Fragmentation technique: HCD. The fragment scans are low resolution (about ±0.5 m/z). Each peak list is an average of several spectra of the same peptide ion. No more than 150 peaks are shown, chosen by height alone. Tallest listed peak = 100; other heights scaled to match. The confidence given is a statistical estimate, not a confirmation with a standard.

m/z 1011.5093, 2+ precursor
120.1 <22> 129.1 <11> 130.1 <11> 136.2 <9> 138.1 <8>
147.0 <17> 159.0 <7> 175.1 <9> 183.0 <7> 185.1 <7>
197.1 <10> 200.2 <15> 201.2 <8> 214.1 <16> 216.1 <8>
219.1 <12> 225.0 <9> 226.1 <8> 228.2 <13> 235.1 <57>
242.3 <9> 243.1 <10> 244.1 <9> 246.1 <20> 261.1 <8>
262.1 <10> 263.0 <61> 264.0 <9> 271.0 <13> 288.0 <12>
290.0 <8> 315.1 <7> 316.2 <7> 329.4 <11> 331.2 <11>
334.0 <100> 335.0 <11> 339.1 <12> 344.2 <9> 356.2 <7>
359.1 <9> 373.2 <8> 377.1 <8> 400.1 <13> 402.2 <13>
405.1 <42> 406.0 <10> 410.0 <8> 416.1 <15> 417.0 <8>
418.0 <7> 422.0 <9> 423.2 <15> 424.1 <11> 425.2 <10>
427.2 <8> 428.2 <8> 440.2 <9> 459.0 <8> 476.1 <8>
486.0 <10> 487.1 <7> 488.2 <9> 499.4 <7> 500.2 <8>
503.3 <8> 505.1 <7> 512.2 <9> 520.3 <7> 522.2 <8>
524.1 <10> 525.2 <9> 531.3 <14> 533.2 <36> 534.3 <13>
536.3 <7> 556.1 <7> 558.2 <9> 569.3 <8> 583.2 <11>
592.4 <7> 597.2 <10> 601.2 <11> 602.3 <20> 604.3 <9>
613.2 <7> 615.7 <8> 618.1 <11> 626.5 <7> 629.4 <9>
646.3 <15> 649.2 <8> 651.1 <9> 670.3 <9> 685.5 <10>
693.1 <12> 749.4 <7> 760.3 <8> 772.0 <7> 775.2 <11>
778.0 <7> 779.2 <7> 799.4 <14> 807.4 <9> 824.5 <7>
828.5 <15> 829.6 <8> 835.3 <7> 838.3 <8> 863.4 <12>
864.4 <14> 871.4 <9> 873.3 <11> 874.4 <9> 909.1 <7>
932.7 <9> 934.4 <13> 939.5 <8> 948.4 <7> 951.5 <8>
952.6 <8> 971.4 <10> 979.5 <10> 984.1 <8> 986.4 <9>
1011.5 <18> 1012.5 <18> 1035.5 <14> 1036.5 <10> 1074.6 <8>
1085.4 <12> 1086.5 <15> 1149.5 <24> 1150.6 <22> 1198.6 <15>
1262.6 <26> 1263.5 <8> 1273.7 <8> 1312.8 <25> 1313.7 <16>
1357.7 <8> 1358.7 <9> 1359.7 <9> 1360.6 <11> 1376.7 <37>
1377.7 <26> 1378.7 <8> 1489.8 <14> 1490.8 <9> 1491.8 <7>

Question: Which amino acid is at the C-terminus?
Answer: Lysine (K)

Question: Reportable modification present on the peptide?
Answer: Yes, namely oxidation on M13.

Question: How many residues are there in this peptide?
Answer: It contains 18 residues.

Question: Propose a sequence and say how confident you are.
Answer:
1. DFAAQINLNTANM(ox)WGIVK (90%)
2. DFAAQINLNTANMW(ox)GIVK (5%)
The fragments leave the site open.

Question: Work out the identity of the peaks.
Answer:
334.0,b3
263.0,b2
235.1,a2
405.1,b4
1376.7,y12
533.2,b5
1377.7,y12 iso1
1262.6,y11
1149.5,y10
120.1,immonium F
1150.6,y10 iso1
246.1,y2
602.3,y5
147.0,y1
416.1,y4
646.3,b6
1489.8,y13
1035.5,y9
534.3,b5 iso1
934.4,y8
863.4,y7
873.3,b8
406.0,b4 iso1
1036.5,y9 iso1
1490.8,y13 iso1
359.1,y3
1263.5,y11 iso1
377.1,a4
760.3,b7
316.2,b3-H2O
159.0,immonium W
505.1,a5
749.4,y6

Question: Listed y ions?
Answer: y1, y2, y3, y4, y5, y6, y7, y8, y9, y10, y11, y12 and y13.

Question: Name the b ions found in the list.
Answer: b2, b3, b4, b5, b6, b7 and b8.

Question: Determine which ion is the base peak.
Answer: m/z 334.0 is labelled b3, which refers to the first 3 residues (DFA), charge 1+.

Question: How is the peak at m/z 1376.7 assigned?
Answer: The identity of the m/z 1376.7 peak is y12: the last 12 residues (NLNTANMWGIVK), charge 1+.